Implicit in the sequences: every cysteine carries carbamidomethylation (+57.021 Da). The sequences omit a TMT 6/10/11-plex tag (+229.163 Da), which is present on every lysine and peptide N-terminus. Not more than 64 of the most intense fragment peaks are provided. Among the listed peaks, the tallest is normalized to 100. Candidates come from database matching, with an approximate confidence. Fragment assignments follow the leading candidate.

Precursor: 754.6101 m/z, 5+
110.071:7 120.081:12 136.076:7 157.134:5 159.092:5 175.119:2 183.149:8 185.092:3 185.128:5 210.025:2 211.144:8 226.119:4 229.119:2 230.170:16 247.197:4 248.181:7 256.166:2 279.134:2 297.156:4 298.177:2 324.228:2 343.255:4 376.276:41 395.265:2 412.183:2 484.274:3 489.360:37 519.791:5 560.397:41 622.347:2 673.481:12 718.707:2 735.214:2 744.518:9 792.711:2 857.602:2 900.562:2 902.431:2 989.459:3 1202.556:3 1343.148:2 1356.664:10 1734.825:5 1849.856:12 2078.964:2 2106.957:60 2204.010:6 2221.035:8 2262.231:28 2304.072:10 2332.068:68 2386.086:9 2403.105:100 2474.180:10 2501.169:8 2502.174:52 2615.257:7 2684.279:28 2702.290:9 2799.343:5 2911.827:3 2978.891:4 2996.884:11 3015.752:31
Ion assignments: 376.276 y1 +K; 489.360 y2 +L; 560.397 y3 +A; 673.481 y4 +I; 744.518 y5 +A; 857.602 y6 +I; 343.255 b1 +L; 1356.664 b9; 1734.825 b13; 1849.856 b14 +D; 989.459 b15++ +Q; 2106.957 b16 +E; 2204.010 b17 +P; 2332.068 b18 +Q; 2403.105 b19 +A; 2502.174 b20 +V; 2615.257 b21 +L; 2702.290 b22 +S; 2799.343 b23 +P; 2386.086 b19-NH3; 2684.279 b22-H2O; 2078.964 a16; 2304.072 a18; 2474.180 a20; 157.134 internal IA-CO; 183.149 internal PL-CO; 185.092 internal PS; 185.128 internal IA; 211.144 internal PL; 226.119 internal PQ; 256.166 internal AIA; 297.156 internal PQA; 298.177 internal LSP; 324.228 internal PLI; 395.265 internal PLIA; 110.071 immonium H; 136.076 immonium Y; 230.170 intact tag
Potential peptides:
#1 LYAESYERDPSGHDQEPQAVLSPLIAIALK: 99%
Mods: only the fixed ones | Formula: C164[13C]8H272N40[15N]2O52 | Precursor mass error: +0.0 ppm | Bond coverage: 19 of 29 | Source protein: Phosphoglucomutase-like protein 5 (PGM5, Q15124) | Position in protein: 521-550 | Species: Homo sapiens

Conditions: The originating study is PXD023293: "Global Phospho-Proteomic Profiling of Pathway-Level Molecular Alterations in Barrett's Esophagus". The biological source of the sample is Homo sapiens. Enzymatic digestion was performed using trypsin. The instrument was Q Exactive HF-X. The peak lists were processed by MaxQuant, which moves fragments of known charge to their 1+ m/z.